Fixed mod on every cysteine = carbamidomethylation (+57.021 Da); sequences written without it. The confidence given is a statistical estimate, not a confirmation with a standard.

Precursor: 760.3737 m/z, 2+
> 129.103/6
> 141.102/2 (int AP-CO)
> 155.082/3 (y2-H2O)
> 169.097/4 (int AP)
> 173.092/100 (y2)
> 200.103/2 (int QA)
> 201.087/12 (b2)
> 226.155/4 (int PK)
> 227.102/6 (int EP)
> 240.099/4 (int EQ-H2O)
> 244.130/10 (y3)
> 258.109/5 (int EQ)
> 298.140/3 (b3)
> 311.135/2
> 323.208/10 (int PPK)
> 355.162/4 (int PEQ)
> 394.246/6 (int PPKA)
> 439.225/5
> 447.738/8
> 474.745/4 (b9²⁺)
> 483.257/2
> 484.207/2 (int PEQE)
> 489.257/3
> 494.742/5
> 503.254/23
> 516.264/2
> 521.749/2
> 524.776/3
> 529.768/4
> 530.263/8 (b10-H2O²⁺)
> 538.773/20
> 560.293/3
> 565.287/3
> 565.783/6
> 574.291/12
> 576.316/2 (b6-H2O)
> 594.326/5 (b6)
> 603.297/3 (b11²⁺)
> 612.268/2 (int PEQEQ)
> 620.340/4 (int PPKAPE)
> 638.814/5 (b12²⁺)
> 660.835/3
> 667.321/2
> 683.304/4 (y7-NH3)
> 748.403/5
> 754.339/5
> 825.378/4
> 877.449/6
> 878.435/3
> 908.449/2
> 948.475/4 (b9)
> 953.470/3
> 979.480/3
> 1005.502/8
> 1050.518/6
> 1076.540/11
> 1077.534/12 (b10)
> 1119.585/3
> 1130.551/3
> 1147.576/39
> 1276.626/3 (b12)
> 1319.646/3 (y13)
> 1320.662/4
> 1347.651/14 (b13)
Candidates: {"AEPPKAPEQEQAAPG": "99%"}
Modified residues: none
Precursor mass error: +0.9 ppm
Matched intensity: 53%
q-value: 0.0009
From protein: Brain acid soluble protein 1 (BASP1, P80723)
Organism: Homo sapiens
Specificity: one end was not made by the enzyme
Stretches of unproven order: A1-E2, P4-A6, P7-Q9, P14-G15

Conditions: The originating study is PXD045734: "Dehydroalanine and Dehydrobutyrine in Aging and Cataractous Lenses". The sample was prepared from Homo sapiens. Sample details: material: lens fiber cells; extract: urea-insoluble fraction. Digestion: trypsin. Spectra from Q Exactive, fragmentation method HCD.